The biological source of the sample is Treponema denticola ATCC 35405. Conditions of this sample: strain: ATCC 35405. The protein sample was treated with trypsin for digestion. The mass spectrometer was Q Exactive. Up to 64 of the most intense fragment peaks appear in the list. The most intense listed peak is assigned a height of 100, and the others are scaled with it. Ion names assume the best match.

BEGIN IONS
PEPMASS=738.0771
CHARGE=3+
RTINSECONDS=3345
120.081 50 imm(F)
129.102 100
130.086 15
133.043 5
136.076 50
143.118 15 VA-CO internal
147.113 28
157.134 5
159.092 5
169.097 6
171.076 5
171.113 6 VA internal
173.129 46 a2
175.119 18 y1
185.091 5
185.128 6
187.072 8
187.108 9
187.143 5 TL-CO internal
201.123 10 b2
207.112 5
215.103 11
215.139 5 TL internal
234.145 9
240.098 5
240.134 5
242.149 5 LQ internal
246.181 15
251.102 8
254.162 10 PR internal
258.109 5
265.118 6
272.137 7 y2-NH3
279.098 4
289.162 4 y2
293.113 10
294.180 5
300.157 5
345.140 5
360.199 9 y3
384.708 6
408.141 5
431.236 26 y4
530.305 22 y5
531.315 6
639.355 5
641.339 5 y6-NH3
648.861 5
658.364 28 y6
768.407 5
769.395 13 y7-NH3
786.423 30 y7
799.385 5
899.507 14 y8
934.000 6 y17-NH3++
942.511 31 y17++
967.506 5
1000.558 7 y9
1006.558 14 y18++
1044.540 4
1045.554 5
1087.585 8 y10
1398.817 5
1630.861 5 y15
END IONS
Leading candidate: SIKPRPPFTTSTLQQVAANR
Certainty: confident, 99%
Modifications: none | Molecular formula: C97H162N30O29 | Error: -1.3 ppm | Matched intensity: 50% | Bonds covered: 13 of 19 | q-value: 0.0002 | Protein: DNA topoisomerase 1 (topA, Q73NE5) | Protein positions: 266-285 | Taxon: Treponema denticola | Observed mass: 2211.209 Da